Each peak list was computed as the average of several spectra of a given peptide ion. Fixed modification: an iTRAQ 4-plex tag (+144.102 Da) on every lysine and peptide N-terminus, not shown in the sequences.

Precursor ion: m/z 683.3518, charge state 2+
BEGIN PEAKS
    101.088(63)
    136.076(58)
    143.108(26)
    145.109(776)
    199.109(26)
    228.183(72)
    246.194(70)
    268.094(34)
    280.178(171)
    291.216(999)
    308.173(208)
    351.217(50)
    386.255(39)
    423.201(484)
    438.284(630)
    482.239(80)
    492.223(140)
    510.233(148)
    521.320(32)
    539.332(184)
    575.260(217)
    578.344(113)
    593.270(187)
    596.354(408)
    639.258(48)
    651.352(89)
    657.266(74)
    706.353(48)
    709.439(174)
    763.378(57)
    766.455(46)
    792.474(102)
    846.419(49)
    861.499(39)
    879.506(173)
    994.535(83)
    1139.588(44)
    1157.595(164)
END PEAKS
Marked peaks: 291.216 is y1 +K, 438.284 is y2 +F, 539.332 is y3 +T, 596.354 is y4 +G, 709.439 is y5 +L, 308.173 is b1 +Y, 423.201 is b2 +D, 510.233 is b3 +S, 657.266 is b4 +M[+15.9949], 521.320 is y3-H2O, 578.344 is y4-H2O, 792.474 is y6-CH4SO, 879.506 is y7-CH4SO, 994.535 is y8-CH4SO, 492.223 is b3-H2O, 593.270 is b4-CH4SO, 639.258 is b4-H2O, 706.353 is b5-CH4SO, 763.378 is b6-CH4SO, 280.178 is a1, 482.239 is a3, 651.352 is p-CH4SO²⁺, 136.076 is imm(Y), 145.109 is tag ion
Proposed sequence: YDSM[+15.9949]LGTFK [high, 99%]
Modifications: oxidation on M4 | Molecular formula: C56[13C]6H96N12[15N]2O18S | Theoretical neutral mass: 1364.6890 Da | Matched intensity: 85% | Bonds covered: 8 of 8 | Source protein: Glyceraldehyde-3-phosphate dehydrogenase GAPB, chloroplastic (GAPB, P25857) | Species: Arabidopsis thaliana | Order not shown by the fragments: none

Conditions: The biological material was derived from Arabidopsis thaliana. Fragmentation | HCD.